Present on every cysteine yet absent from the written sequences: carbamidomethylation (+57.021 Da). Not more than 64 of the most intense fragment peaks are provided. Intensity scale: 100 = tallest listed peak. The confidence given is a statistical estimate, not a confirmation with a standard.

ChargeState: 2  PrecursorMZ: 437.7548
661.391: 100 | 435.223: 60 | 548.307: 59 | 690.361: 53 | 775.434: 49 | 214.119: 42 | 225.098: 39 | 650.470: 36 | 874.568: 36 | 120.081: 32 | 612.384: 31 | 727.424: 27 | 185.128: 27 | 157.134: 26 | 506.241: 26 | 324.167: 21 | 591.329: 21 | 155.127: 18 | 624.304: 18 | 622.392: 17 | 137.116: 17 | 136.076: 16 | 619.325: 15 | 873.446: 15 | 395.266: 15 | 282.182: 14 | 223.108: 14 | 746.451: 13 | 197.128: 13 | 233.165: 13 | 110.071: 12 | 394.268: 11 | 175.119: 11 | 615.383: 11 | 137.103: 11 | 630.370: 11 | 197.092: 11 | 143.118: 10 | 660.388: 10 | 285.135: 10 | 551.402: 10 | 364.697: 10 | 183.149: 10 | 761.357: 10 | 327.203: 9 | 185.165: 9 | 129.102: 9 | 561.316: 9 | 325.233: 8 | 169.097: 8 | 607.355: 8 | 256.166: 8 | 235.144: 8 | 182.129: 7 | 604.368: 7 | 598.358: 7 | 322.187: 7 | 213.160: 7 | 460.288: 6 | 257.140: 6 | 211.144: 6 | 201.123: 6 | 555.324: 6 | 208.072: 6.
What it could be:
1. VNLLYSR(+10) (very strong)
PTMs: a heavy SILAC label on R7
Formula: C33[13C]6H65N7[15N]4O11
Calculated mass: 873.4948 Da
Backbone bonds with an ion: 5 of 6
Protein match: Delta(3,5)-Delta(2,4)-dienoyl-CoA isomerase, mitochondrial (ECH1, Q13011)
Protein's organism: Homo sapiens
Neutral mass: 873.495 Da
Residues the ladder does not order: Y5-S6
Assigned peaks: y1 +R(+10) 185.13, y3 +YS 435.22, y4 +L 548.31, y5 +L 661.39, y6 +N 775.43, b2 +VN 214.12, b3 +L 327.20, b2-NH3 197.09, imm Y 136.08

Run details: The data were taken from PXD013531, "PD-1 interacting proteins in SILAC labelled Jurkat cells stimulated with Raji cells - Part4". The material is from Homo sapiens. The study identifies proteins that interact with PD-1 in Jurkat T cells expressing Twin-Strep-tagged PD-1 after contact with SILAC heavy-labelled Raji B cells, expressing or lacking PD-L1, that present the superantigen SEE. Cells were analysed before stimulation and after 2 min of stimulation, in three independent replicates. Proteolytic enzyme: trypsin. The instrument in this experiment was Orbitrap Fusion Lumos. Processing: isotope clusters collapsed and converted to charge 1; other peaks left as measured.